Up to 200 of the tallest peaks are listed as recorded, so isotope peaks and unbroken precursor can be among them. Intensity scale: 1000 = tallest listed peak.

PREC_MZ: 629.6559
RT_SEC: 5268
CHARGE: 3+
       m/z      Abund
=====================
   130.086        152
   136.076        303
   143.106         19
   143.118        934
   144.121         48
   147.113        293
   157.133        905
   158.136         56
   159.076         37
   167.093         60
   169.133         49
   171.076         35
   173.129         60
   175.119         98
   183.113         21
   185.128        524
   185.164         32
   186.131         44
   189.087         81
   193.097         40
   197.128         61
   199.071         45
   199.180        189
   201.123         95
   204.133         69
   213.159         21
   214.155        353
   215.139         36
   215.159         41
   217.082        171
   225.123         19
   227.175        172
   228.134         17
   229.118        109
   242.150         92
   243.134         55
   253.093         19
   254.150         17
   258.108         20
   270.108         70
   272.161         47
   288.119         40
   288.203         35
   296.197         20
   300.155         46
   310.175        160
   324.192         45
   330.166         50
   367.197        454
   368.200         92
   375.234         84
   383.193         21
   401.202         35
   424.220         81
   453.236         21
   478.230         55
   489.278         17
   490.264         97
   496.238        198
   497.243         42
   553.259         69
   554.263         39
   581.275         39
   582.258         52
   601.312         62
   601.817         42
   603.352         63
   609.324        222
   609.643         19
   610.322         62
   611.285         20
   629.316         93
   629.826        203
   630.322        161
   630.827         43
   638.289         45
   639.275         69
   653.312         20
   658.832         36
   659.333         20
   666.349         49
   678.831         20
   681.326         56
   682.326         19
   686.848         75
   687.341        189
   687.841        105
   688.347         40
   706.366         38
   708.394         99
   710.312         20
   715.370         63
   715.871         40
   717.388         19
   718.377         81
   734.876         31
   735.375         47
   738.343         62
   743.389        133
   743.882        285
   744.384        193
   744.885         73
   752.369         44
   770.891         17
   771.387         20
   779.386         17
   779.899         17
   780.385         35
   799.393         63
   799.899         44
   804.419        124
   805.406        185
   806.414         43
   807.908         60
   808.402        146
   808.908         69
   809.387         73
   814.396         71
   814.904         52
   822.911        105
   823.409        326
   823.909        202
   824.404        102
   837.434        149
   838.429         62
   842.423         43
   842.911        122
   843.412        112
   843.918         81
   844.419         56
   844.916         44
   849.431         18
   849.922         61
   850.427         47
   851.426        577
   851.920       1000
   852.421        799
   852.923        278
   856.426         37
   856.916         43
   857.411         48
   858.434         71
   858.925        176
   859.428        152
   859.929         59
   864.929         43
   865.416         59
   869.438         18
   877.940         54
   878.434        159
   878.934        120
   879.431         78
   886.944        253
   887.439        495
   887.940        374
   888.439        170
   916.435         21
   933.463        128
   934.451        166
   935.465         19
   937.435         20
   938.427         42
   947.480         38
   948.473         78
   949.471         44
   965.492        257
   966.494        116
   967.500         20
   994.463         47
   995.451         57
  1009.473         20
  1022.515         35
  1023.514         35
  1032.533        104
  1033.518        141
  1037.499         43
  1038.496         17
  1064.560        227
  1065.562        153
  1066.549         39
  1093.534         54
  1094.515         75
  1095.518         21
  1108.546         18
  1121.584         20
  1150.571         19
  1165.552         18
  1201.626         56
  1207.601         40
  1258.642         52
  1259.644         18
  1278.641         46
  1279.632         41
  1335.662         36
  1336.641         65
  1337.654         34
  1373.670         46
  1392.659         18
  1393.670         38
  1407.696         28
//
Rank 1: LASELD(+57.02)HVQEVLEGYK
Match confidence: 55%
Not ruled out: LASELDH(+57.02)VQEVLEGYK - 35%
Localization is not certain.
Neutral mass: 1885.946 Da
Ions assigned under the best match: [(130.086, "y1-NH3"), (136.076, "imm. Y"), (147.113, "y1"), (157.133, "a2"), (158.136, "a2 isotope"), (159.076, "internal AS"), (185.128, "b2"), (185.164, "internal VL-CO"), (186.131, "b2 isotope"), (189.087, "internal SE-CO"), (199.071, "internal SE-H2O"), (201.123, "internal EV-CO"), (213.159, "internal VL"), (215.139, "internal EL-CO"), (217.082, "internal SE"), (225.123, "internal EL-H2O"), (228.134, "internal VQ"), (229.118, "internal EV"), (243.134, "internal EL"), (254.150, "b3-H2O"), (258.108, "internal QE"), (270.108, "internal ASE-H2O"), (272.161, "b3"), (288.119, "internal ASE"), (300.155, "internal LEG"), (310.175, "y2"), (330.166, "internal SEL"), (367.197, "y3"), (368.200, "y3 isotope"), (383.193, "b4-H2O"), (401.202, "b4"), (478.230, "y4-H2O"), (496.238, "y4"), (497.243, "y4 isotope"), (581.275, "b10-H2O++"), (601.312, "y10++"), (601.817, "y10++ isotope"), (609.324, "y5"), (610.322, "y5 isotope"), (678.831, "y11-NH3++"), (687.341, "y11++"), (687.841, "y11++ isotope"), (688.347, "y11++ 2nd isotope"), (708.394, "y6"), (734.876, "y12-H2O++"), (735.375, "y12-NH3++"), (743.882, "y12++"), (744.384, "y12++ isotope"), (744.885, "y12++ 2nd isotope"), (752.369, "b13-NH3++"), (780.385, "b14-H2O++"), (799.393, "y13-H2O++"), (799.899, "y13-H2O++ isotope"), (808.402, "y13++"), (808.908, "y13++ isotope"), (837.434, "y7"), (842.911, "y14-H2O++"), (843.412, "y14-H2O++ isotope"), (843.918, "y14-H2O++ 2nd isotope"), (844.419, "y14-H2O++ 3rd isotope"), (851.920, "y14++"), (852.421, "y14++ isotope"), (852.923, "y14++ 2nd isotope"), (878.434, "y15-H2O++"), (878.934, "y15-H2O++ isotope"), (879.431, "y15-H2O++ 2nd isotope"), (887.439, "y15++"), (887.940, "y15++ isotope"), (888.439, "y15++ 2nd isotope"), (947.480, "y8-H2O"), (948.473, "y8-NH3"), (949.471, "y8-NH3 isotope"), (965.492, "y8"), (966.494, "y8 isotope"), (967.500, "y8 2nd isotope"), (1064.560, "y9"), (1065.562, "y9 isotope"), (1201.626, "y10"), (1278.641, "b11"), (1373.670, "y11")]

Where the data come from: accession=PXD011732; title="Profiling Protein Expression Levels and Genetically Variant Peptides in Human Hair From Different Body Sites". The sample under study is from Homo sapiens. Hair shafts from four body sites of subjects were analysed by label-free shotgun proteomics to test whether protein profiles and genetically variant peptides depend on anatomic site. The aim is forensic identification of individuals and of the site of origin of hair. The protein sample was treated with trypsin for digestion. Fragmentation by HCD; spectra measured on Q Exactive.